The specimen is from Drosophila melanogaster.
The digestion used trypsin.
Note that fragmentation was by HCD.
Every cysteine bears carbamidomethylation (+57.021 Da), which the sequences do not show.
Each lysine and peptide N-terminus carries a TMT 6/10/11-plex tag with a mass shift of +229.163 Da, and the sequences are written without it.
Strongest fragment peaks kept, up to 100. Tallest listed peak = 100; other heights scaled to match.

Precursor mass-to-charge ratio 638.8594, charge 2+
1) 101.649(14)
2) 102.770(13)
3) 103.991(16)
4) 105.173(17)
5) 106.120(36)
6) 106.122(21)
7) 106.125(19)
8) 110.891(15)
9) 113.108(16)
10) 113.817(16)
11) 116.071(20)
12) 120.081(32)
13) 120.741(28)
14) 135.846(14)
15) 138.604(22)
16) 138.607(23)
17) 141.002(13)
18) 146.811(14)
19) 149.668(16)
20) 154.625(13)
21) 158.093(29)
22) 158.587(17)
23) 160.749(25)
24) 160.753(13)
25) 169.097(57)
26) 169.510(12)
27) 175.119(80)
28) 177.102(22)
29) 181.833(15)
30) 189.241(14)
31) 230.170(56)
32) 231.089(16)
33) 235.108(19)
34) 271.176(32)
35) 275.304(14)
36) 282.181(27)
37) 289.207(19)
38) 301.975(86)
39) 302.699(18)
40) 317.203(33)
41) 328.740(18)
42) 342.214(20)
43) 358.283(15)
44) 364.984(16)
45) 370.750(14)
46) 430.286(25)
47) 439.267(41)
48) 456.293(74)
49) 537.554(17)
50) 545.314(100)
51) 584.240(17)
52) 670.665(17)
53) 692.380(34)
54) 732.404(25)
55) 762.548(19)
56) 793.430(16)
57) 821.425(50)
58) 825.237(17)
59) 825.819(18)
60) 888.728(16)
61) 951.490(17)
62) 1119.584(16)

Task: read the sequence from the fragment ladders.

Neutral precursor mass: 1275.704 Da, from m/z 638.8594 at charge 2+.

Series: y; read from: C-terminus; start: water plus a proton (19.018):
y1 175.119: +156.101 = R
y? 456.293: +281.174 = an unresolved gap
y? 732.404: +276.111 = a gap that fits E + F (order open)
Remaining mass between the last y ion and MH+: 544.31 = an unresolved gap

From the N-terminus, the b series, with one proton (1.007) as its origin:
b1 317.203: +316.196 = S with the terminal +229.16
b2 430.286: +113.083 = L/I
b3 545.314: +115.028 = D
b4 692.380: +147.066 = F
b5 821.425: +129.045 = E

So far the sequence reads SLDFE{281.174}R, with masses in place of the unread parts. L is written for L/I.

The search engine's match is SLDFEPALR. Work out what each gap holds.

281.174 Da is PAL, whose residues add up to 281.174.
Whole peptide: calculated 1275.703 Da, measured 1275.704.

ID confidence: 99%
Fragment ions:
mz,ion
175.119,y1
456.293,y4
732.404,y6
317.203,b1
430.286,b2
545.314,b3
692.380,b4
821.425,b5
158.093,y1-NH3
271.176,y2-NH3
342.214,y3-NH3
439.267,y4-NH3
289.207,a1
793.430,a5
282.181,int PAL
120.081,immonium F
230.170,whole tag